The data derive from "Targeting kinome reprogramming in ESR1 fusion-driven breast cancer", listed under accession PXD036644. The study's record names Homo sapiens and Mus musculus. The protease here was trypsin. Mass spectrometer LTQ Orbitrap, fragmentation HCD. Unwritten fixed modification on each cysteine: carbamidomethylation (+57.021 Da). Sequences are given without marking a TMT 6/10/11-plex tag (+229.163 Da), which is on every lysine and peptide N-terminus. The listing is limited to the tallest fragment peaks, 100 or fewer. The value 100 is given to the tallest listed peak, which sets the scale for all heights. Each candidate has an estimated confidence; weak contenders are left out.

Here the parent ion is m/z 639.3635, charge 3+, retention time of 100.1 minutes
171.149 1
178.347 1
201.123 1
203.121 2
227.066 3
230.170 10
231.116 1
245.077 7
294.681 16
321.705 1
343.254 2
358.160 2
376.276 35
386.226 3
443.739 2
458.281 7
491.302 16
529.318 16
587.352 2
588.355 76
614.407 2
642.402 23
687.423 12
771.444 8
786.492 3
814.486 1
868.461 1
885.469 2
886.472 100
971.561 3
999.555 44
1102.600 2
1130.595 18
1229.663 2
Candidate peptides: {"LDAIEDLMVVPDK": 0.99}
Monoisotopic mass: 1915.0742 Da
Error: -2.9 ppm
Matched intensity: 96%
Cleavages seen: 12 of 12
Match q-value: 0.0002
Organism: Homo sapiens
Precursor neutral mass: 1915.069 Da
Stretches of unproven order: none
Annotation: 203.12 [internal MV-28], 227.07 [internal ED-18], 230.17 [whole tag], 231.12 [internal MV], 245.08 [internal ED], 294.68 [y3^2+], 343.25 [b1], 358.16 [internal IED], 376.28 [y1], 458.28 [b2], 491.30 [y2], 529.32 [b3], 588.36 [y3], 614.41 [a4], 642.40 [b4], 687.42 [y4], 771.44 [b5], 786.49 [y5], 868.46 [b6-18], 886.47 [b6], 971.56 [a7], 999.56 [b7], 1102.60 [a8], 1130.60 [b8], 1229.66 [b9]